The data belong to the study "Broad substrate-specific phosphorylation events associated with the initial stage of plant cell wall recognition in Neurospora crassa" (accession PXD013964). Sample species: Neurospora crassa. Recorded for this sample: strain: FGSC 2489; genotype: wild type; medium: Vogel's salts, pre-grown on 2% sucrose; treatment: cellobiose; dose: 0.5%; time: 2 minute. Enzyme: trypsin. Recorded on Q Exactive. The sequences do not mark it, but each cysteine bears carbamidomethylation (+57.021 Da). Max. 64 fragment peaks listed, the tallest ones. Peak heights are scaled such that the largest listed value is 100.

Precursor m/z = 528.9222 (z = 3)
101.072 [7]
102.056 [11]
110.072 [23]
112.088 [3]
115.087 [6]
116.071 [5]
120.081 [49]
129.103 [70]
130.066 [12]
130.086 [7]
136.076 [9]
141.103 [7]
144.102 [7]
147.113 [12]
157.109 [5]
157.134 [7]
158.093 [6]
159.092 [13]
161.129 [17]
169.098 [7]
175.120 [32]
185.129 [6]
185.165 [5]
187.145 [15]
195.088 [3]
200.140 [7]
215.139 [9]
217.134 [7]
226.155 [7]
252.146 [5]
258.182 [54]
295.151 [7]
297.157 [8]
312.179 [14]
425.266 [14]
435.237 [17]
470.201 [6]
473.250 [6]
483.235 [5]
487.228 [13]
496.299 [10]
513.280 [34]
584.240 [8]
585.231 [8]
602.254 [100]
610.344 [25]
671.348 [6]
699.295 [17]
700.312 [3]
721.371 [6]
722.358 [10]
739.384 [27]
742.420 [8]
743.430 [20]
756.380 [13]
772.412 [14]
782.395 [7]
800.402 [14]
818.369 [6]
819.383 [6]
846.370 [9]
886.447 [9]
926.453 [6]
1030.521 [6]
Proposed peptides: {"RQSDDPFENALHR": "99%"}
PTMs: none; Calculated monoisotopic mass: 1583.7441 Da; Matched intensity: 49%; Bonds covered: 9 of 12; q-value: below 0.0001; Neutral mass: 1583.745 Da; Order not shown by the fragments: R1-D4
Explained peaks: 175.120: y1; 312.179: y2; 425.266: y3; 496.299: y4; 610.344: y5; 739.384: y6; 886.447: y7; 487.228: b4; 602.254: b5; 699.295: b6; 846.370: b7; 157.109: y1-H2O; 158.093: y1-NH3; 295.151: y2-NH3; 297.157: y5-NH3 2+; 721.371: y6-H2O; 722.358: y6-NH3; 470.201: b4-NH3; 584.240: b5-H2O; 585.231: b5-NH3; 157.134: int(AL-CO); 185.129: int(AL); 101.072: imm. Q; 102.056: imm. E; 110.072: imm. H; 112.088: imm. R-NH3; 120.081: imm. F